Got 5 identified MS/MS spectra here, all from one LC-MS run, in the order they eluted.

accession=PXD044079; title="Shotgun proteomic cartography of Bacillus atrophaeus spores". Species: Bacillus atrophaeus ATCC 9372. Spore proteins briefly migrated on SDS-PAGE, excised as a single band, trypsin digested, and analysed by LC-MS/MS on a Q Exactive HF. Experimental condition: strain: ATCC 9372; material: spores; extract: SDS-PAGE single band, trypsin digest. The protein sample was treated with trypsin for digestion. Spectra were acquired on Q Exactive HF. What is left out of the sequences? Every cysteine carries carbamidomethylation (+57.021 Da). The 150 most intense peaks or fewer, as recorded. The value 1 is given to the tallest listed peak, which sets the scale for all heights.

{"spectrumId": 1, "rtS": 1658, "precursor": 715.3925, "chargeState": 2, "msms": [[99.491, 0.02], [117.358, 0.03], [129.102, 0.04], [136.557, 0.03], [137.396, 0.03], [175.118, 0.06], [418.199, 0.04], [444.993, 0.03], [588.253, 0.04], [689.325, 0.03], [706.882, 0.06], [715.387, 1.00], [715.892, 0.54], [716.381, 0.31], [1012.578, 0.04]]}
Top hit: VKVLSVDRDNER
Confidence: highly likely
Formula: C59H104N20O21
Calculated monoisotopic mass: 1428.7685 Da
Precursor error: +1.4 ppm
Bonds covered: 3 of 11
Fragment matches:
* 175.118 = y1
* 418.199 = y3
* 689.325 = y5
* 706.882 = p-17^2
* 715.387 = p^2
* 715.892 = p^2 iso1
* 1012.578 = b9

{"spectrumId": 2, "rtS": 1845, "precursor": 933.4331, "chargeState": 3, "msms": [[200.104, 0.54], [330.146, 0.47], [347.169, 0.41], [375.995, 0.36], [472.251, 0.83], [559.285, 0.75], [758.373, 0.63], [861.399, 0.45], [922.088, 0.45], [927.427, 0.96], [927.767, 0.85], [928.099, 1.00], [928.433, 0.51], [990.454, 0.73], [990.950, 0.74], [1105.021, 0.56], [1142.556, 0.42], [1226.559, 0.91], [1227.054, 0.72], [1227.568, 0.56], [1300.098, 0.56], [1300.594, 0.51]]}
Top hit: QAFGGETQTQQQSHQQQQQASPAER
Confidence: highly likely
Formula: C113H176N40O44
Calculated monoisotopic mass: 2797.2764 Da
Precursor error: +0.4 ppm
Bonds covered: 8 of 24
Fragment matches:
* 200.104 = b2
* 330.146 = b3-17
* 347.169 = b3
* 472.251 = y4
* 559.285 = y5
* 758.373 = y7
* 927.427 = p-18^3
* 927.767 = p-18^3 iso1
* 928.099 = p-18^3 iso2
* 928.433 = p-18^3 iso3
* 990.454 = y17^2
* 990.950 = y17^2 iso1
* 1105.021 = y19^2
* 1142.556 = y10
* 1226.559 = y22^2
* 1227.054 = y22^2 iso1
* 1300.098 = y23^2
* 1300.594 = y23^2 iso1

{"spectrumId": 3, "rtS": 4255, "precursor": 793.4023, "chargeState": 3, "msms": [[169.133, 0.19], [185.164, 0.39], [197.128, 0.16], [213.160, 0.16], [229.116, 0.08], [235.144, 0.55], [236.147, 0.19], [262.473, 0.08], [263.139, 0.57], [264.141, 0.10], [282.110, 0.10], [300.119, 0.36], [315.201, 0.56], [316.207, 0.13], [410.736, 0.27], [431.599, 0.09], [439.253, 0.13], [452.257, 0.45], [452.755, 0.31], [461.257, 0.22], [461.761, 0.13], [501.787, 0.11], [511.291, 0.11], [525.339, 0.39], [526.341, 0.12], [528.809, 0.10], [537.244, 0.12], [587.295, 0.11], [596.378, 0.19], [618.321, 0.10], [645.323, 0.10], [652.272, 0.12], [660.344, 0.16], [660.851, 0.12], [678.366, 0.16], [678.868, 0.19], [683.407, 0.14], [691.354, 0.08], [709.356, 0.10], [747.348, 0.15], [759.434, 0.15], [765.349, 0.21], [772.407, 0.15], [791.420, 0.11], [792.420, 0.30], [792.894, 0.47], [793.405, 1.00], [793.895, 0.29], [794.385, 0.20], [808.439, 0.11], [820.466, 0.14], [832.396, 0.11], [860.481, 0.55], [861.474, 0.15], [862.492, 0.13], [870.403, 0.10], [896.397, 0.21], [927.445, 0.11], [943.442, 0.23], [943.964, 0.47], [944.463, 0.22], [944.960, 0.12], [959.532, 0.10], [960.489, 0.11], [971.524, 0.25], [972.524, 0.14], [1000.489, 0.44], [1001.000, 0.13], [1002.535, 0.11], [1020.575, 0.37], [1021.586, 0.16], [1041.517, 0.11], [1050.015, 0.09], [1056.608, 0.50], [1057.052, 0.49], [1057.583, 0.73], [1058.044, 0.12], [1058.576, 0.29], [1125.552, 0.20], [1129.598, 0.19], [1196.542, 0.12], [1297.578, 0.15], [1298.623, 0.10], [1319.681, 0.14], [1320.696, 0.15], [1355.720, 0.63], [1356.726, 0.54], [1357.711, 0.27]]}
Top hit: KCNALGKPVITATQMLDSM[+15.9949]QR
Confidence: highly likely
Formula: C98H172N30O32S3
Calculated monoisotopic mass: 2377.1916 Da
Precursor error: -2.7 ppm
Bonds covered: 9 of 20
Fragment matches:
* 537.244 = y4
* 587.295 = b5
* 652.272 = y5
* 747.348 = y6-18
* 765.349 = y6
* 772.407 = b7
* 793.405 = p^3
* 832.396 = y7-64
* 896.397 = y7
* 1125.552 = y20^2
* 1196.542 = y10
* 1297.578 = y11

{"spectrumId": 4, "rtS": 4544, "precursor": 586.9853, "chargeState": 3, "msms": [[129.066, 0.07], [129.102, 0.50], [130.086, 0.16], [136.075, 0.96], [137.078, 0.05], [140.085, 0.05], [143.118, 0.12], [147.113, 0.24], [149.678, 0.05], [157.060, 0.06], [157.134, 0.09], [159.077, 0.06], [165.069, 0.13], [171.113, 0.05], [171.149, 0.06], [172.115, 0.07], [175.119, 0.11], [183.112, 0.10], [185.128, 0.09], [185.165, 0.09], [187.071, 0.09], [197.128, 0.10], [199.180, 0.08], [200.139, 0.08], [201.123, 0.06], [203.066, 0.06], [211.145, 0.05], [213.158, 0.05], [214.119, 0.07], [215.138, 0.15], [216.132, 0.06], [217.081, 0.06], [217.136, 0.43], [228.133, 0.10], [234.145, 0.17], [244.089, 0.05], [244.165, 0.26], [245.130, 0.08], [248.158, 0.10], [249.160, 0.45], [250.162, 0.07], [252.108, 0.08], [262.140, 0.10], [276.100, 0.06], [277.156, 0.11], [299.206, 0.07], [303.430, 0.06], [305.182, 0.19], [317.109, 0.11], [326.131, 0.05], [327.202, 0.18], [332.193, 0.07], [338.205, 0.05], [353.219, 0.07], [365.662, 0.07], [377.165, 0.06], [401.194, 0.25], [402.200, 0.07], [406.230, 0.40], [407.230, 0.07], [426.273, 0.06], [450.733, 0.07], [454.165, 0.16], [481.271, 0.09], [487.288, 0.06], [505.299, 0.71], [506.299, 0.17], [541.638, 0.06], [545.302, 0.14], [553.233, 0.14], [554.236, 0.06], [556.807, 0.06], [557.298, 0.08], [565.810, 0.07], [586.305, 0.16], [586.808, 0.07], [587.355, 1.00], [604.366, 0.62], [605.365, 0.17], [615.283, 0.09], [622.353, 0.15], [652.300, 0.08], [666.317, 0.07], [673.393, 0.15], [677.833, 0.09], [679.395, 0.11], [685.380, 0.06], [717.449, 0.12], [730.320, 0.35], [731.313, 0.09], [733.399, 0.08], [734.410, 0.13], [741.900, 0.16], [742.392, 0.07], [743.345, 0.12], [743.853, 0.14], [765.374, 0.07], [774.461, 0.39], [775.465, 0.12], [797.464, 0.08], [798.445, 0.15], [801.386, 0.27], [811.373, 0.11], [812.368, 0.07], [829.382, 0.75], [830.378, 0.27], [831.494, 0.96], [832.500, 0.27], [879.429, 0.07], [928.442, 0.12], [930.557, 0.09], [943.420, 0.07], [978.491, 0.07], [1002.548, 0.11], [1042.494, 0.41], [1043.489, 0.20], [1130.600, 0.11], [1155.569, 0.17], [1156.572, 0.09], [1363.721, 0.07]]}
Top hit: YLGGHSDVVGGLVVTASK
Confidence: almost certain
Formula: C78H127N21O25
Calculated monoisotopic mass: 1757.9312 Da
Precursor error: +1.6 ppm
Bonds covered: 14 of 17
Fragment matches:
* 129.102 = y1-18
* 130.086 = y1-17
* 136.075 = imm Y
* 137.078 = imm Y iso1
* 143.118 = internal LG-28
* 147.113 = y1
* 159.077 = internal AS
* 171.113 = internal LG
* 183.112 = internal VT-18
* 185.165 = internal LV-28
* 201.123 = internal VT
* 203.066 = internal SD
* 213.158 = internal LV
* 214.119 = internal VGG
* 216.132 = y2-18
* 228.133 = internal LGG
* 234.145 = y2
* 249.160 = a2
* 250.162 = a2 iso1
* 252.108 = internal GGH
* 277.156 = b2
* 305.182 = y3
* 327.202 = internal VGGL
* 365.662 = b7^2
* 406.230 = y4
* 407.230 = y4 iso1
* 487.288 = y5-18
* 505.299 = y5
* 506.299 = y5 iso1
* 604.366 = y6
* 605.365 = y6 iso1
* 615.283 = b6
* 717.449 = y7
* 730.320 = b7
* 741.900 = y16^2
* 774.461 = y8
* 775.465 = y8 iso1
* 798.445 = y17^2
* 801.386 = a8
* 811.373 = b8-18
* 829.382 = b8
* 831.494 = y9
* 832.500 = y9 iso1
* 928.442 = b9
* 930.557 = y10
* 1042.494 = b11
* 1043.489 = b11 iso1
* 1155.569 = b12
* 1156.572 = b12 iso1

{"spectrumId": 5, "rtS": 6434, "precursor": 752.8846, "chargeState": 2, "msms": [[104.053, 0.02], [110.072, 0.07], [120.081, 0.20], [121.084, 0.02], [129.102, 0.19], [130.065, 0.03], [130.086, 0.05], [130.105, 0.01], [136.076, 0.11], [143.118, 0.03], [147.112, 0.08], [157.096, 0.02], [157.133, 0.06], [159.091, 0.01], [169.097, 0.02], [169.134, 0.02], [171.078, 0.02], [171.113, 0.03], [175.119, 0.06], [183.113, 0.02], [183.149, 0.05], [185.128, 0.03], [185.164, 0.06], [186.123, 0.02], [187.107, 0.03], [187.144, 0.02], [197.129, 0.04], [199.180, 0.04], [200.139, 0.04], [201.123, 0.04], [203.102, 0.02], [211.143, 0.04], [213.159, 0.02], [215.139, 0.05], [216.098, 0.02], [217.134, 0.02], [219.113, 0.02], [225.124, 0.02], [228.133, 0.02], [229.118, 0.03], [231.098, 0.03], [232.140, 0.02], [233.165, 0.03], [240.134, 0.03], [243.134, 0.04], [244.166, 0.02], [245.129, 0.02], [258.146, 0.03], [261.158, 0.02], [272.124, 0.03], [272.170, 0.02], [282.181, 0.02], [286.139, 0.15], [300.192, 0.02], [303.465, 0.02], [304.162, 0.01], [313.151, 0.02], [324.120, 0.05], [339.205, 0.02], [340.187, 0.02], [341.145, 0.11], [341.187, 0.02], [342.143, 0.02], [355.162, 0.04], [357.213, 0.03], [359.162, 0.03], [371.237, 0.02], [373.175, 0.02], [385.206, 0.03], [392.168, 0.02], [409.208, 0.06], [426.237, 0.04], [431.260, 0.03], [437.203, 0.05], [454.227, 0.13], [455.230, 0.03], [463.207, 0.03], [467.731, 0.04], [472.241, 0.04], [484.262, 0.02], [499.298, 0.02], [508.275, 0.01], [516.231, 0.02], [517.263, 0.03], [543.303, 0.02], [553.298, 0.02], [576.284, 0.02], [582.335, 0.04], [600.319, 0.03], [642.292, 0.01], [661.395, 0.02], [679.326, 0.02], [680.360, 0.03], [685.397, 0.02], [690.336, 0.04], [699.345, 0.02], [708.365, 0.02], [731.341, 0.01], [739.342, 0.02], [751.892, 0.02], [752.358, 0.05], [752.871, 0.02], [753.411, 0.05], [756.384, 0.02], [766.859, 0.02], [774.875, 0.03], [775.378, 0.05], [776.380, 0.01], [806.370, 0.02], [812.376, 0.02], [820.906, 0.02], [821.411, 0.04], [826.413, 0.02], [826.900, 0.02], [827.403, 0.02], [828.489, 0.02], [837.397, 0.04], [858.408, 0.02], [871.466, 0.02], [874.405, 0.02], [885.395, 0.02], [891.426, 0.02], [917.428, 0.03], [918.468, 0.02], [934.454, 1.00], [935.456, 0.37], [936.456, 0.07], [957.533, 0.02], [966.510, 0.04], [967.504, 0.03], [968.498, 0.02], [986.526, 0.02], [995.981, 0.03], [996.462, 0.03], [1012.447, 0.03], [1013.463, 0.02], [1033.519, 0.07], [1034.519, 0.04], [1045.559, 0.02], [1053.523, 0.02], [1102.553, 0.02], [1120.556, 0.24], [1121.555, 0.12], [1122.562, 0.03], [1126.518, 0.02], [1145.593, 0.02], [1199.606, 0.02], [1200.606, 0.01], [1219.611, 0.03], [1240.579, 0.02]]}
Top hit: GDIVSVPFNIACGR
Confidence: almost certain
Formula: C65H105N19O20S
Calculated monoisotopic mass: 1503.7504 Da
Precursor error: +2.8 ppm
Bonds covered: 11 of 13
Fragment matches:
* 120.081 = imm F
* 121.084 = imm F iso1
* 157.133 = internal IA-28
* 169.097 = internal VS-18
* 169.134 = internal VP-28
* 175.119 = y1
* 185.128 = internal IA
* 185.164 = internal IV-28
* 187.107 = internal VS
* 197.129 = internal VP
* 200.139 = internal NI-28
* 201.123 = internal DI-28
* 213.159 = internal IV
* 217.134 = internal PF-28
* 228.133 = internal NI
* 229.118 = internal DI
* 232.140 = y2
* 245.129 = internal PF
* 258.146 = a3
* 282.181 = internal IVS-18
* 286.139 = b3
* 300.192 = internal IVS
* 357.213 = a4
* 385.206 = b4
* 392.168 = y3
* 454.227 = b5-18
* 455.230 = b5-18 iso1
* 463.207 = y4
* 467.731 = y8^2
* 472.241 = b5
* 517.263 = y9^2
* 553.298 = b6-18
* 576.284 = y5
* 690.336 = y6
* 837.397 = y7
* 917.428 = y8-17
* 934.454 = y8
* 935.456 = y8 iso1
* 936.456 = y8 iso2
* 1033.519 = y9
* 1034.519 = y9 iso1
* 1102.553 = y10-18
* 1120.556 = y10
* 1121.555 = y10 iso1
* 1122.562 = y10 iso2
* 1219.611 = y11